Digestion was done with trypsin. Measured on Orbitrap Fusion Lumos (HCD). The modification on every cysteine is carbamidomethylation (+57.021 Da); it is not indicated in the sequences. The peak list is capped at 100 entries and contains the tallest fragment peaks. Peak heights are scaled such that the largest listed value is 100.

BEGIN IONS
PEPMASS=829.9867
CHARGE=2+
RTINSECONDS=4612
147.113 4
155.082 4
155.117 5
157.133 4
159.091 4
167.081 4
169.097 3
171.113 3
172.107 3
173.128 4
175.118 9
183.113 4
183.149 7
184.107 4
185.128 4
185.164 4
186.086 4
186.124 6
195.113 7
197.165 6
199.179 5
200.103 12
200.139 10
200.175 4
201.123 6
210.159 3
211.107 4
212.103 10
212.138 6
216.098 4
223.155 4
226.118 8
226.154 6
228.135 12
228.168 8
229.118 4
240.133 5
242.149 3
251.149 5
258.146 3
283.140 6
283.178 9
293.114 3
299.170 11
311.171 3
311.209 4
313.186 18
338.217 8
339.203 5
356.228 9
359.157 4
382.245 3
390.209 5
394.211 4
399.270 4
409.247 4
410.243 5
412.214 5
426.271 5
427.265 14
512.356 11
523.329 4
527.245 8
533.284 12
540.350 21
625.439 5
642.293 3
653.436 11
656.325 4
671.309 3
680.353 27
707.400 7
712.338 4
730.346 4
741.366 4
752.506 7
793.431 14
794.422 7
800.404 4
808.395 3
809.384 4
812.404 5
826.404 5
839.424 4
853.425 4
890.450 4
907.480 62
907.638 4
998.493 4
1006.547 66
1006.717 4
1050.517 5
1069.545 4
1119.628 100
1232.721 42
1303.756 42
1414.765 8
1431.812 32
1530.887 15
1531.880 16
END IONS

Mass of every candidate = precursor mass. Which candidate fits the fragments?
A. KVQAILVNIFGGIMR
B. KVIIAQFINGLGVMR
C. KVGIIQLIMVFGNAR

The answer is A, KVQAILVNIFGGIMR. b and y ions with a match: 17 for A, 6 for B and 6 for C.

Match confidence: probable, 90%
Identified fragments:
175.12 → y1
533.28 → y5
680.35 → y6
793.43 → y7
907.48 → y8
1006.55 → y9
1119.63 → y10
1232.72 → y11
1303.76 → y12
1431.81 → y13
1530.89 → y14
228.17 → b2
356.23 → b3
427.27 → b4
540.35 → b5
653.44 → b6
752.51 → b7
890.45 → y8-17
1414.77 → y13-17
210.16 → b2-18
338.22 → b3-18
339.20 → b3-17
410.24 → b4-17
523.33 → b5-17
200.18 → a2
399.27 → a4
512.36 → a5
625.44 → a6
157.13 → internal AI-28
171.11 → internal GI
172.11 → internal QA-28
185.13 → internal AI
200.10 → internal QA
200.14 → internal VQ-28
228.14 → internal VQ
299.17 → internal VQA
313.19 → internal QAI
426.27 → internal QAIL
1531.88 → y14+i